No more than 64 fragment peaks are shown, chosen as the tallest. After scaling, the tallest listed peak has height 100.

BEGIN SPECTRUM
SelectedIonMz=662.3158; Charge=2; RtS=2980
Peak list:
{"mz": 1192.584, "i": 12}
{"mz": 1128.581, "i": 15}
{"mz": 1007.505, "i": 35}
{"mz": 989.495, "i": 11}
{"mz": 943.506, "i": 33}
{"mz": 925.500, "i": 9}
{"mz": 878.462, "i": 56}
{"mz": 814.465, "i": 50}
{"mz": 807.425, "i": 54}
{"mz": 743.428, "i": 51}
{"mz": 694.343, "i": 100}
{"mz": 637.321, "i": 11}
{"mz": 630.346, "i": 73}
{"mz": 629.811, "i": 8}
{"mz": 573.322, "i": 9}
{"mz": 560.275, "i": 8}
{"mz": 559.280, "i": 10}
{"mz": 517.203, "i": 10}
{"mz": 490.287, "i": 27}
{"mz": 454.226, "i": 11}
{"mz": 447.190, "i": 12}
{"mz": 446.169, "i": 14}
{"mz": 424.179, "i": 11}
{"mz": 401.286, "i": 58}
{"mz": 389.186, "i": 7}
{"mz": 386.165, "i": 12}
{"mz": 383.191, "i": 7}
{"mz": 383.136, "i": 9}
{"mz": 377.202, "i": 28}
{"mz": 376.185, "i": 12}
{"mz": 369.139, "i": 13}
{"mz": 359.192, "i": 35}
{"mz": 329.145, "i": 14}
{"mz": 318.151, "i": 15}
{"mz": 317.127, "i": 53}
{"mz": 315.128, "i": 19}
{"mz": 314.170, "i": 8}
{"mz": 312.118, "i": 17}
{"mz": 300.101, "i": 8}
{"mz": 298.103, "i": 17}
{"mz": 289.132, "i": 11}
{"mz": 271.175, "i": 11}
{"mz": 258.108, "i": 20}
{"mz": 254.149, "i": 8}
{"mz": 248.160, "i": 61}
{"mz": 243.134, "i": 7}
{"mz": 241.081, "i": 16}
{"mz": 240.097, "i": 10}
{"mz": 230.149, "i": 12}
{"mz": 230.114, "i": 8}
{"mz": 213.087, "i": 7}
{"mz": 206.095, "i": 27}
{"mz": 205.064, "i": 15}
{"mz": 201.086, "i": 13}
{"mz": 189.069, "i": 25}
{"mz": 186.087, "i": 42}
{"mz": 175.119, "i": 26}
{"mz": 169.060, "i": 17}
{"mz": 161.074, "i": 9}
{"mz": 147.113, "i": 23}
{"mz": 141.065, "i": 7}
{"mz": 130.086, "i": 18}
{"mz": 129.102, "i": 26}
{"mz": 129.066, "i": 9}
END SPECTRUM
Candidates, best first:
  MGQEALGM(ox)IETK - 0.99
Error: -3.0 ppm
Bond coverage: 11 of 11
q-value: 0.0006
Measured neutral mass: 1322.617 Da
Fragment assignments: [(147.113, "y1+ +K"), (248.160, "y2+ +T"), (377.202, "y3+ +E"), (490.287, "y4+ +I"), (637.321, "y5+ +M(ox)"), (694.343, "y6+ +G"), (807.425, "y7+ +L"), (878.462, "y8+ +A"), (1007.505, "y9+ +E"), (1192.584, "y11+ +GQ"), (189.069, "b2+ +MG"), (317.127, "b3+ +Q"), (446.169, "b4+ +E"), (517.203, "b5+ +A"), (129.102, "y1-H2O+"), (130.086, "y1-NH3+"), (230.149, "y2-H2O+"), (359.192, "y3-H2O+"), (573.322, "y5-CH4SO+"), (630.346, "y6-CH4SO+"), (743.428, "y7-CH4SO+"), (814.465, "y8-CH4SO+"), (943.506, "y9-CH4SO+"), (989.495, "y9-H2O+"), (559.280, "y10-H2O++"), (1128.581, "y11-CH4SO+"), (300.101, "b3-NH3+"), (161.074, "a2+"), (289.132, "a3+"), (186.087, "GQ internal"), (201.086, "EA internal"), (205.064, "GM(ox) internal"), (230.114, "QE-CO internal"), (240.097, "QE-H2O internal"), (243.134, "IE internal"), (258.108, "QE internal"), (314.170, "EAL internal"), (315.128, "GQE internal"), (329.145, "QEA internal"), (386.165, "GQEA internal"), (389.186, "ALGM(ox) internal"), (447.190, "GM(ox)IE internal")]

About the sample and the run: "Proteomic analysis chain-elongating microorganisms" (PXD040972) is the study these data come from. Digestion enzyme: trypsin. Spectra were recorded on Q Exactive using HCD fragmentation.